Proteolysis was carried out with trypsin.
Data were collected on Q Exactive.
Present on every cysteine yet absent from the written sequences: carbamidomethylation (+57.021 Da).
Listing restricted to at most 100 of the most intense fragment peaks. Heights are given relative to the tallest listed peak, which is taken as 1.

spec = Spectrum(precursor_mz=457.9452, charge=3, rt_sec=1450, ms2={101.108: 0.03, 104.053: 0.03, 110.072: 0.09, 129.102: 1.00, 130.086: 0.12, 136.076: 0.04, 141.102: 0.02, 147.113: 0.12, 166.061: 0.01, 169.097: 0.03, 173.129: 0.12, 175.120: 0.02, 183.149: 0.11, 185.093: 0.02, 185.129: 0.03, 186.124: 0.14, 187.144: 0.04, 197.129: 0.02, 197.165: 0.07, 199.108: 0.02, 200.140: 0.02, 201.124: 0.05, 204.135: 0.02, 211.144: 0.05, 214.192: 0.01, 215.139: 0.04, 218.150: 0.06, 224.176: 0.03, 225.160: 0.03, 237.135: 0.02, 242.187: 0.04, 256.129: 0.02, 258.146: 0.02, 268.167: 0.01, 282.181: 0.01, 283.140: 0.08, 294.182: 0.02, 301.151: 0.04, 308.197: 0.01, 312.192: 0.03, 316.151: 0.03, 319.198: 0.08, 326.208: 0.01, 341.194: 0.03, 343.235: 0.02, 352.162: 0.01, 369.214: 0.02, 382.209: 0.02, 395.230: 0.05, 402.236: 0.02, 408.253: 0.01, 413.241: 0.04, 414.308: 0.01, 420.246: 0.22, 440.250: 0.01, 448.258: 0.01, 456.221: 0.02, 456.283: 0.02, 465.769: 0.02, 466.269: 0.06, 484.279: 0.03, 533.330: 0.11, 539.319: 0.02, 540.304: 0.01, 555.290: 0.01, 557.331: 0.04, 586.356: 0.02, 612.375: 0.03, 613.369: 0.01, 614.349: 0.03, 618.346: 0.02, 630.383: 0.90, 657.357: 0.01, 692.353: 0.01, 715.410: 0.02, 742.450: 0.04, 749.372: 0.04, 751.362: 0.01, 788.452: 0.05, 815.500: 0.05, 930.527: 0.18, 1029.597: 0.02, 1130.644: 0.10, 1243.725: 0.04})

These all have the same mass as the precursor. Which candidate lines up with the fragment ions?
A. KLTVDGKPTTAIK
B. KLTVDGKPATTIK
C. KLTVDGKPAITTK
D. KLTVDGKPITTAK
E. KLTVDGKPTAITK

KLTVDGKPITTAK (D). Count the b and y ions that match: 17 for A, 17 for B, 17 for C, 19 for D and 17 for E.

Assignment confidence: 0.99
Ions assigned: a1 = 101.108 | y1-H2O = 129.102 | y1-NH3 = 130.086 | y1 = 147.113 | internal PI-CO = 183.149 | internal GK = 186.124 | internal LT-CO = 187.144 | internal LT-H2O = 197.129 | y2-H2O = 200.140 | y2-NH3 = 201.124 | internal PI = 211.144 | a2 = 214.192 | internal LT = 215.139 | y2 = 218.150 | b2-H2O = 224.176 | b2-NH3 = 225.160 | b2 = 242.187 | internal PIT-H2O = 294.182 | internal DGK = 301.151 | internal PIT = 312.192 | internal TVD = 316.151 | y3 = 319.198 | b3-NH3 = 326.208 | b3 = 343.235 | y4-H2O = 402.236 | y8 2+ = 408.253 | internal PITT = 413.241 | y4 = 420.246 | y9 2+ = 465.769 | internal PITTA = 484.279 | y5 = 533.330 | b5-H2O = 539.319 | b5-NH3 = 540.304 | b5 = 557.331 | a6 = 586.356 | y6-H2O = 612.375 | b12 2+ = 613.369 | b6 = 614.349 | y6 = 630.383 | b7 = 742.450 | y8 = 815.500 | y9 = 930.527 | y10 = 1029.597 | y11 = 1130.644 | y12 = 1243.725
Looks chimeric with: TKVHMNVGTIGHVDHGK, charge 4, m/z 458.24; its peaks: y2 = 204.135 | y3 = 341.194 | y4 = 456.221 | y5 = 555.290 | y6 = 692.353 | y7 = 749.372